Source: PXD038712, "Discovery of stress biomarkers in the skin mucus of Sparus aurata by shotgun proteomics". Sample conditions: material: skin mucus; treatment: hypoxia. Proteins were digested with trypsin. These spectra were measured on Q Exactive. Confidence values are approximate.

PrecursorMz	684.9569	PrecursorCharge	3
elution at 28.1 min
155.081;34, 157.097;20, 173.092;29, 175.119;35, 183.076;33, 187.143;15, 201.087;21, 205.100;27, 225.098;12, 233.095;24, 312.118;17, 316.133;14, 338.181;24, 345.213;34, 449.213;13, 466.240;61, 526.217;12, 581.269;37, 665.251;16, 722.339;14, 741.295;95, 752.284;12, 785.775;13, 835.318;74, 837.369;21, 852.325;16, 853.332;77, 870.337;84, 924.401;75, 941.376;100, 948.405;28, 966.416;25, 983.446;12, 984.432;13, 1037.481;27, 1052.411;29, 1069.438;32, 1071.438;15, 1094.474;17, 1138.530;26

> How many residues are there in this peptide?
The peptide has 17 residues.

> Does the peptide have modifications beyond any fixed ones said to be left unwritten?
Modified: yes (carbamidomethylation on C13).

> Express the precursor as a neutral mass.
M = (m/z − 1.00728) × 3 = 2051.849 Da.

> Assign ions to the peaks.
175.119 -> y1 +R | 338.181 -> y2 +Y | 466.240 -> y3 +Q | 581.269 -> y4 +D | 741.295 -> y5 +C[+57.0215] | 870.337 -> y6 +E | 941.376 -> y7 +A | 1069.438 -> y8 +Q | 201.087 -> b2 +EA | 984.432 -> b9 | 449.213 -> y3-NH3 | 852.325 -> y6-H2O | 1052.411 -> y8-NH3 | 526.217 -> y8-H2O^2+ | 183.076 -> b2-H2O | 312.118 -> b3-H2O | 665.251 -> b6-H2O | 752.284 -> b7-H2O | 853.332 -> b8-H2O | 966.416 -> b9-H2O | 1094.474 -> b10-H2O | 173.092 -> a2 | 225.098 -> internal-SH

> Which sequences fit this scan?
EAEESHSTLQAEC[+57.0215]DQYR
Assignment confidence: 0.99
Probable second peptide in the scan: TMTLSDSTNTGSR (2+), giving 233.095 -> b2 | 722.339 -> y7 | 837.369 -> b8 | 924.401 -> y9 | 1037.481 -> y10 | 1138.530 -> y11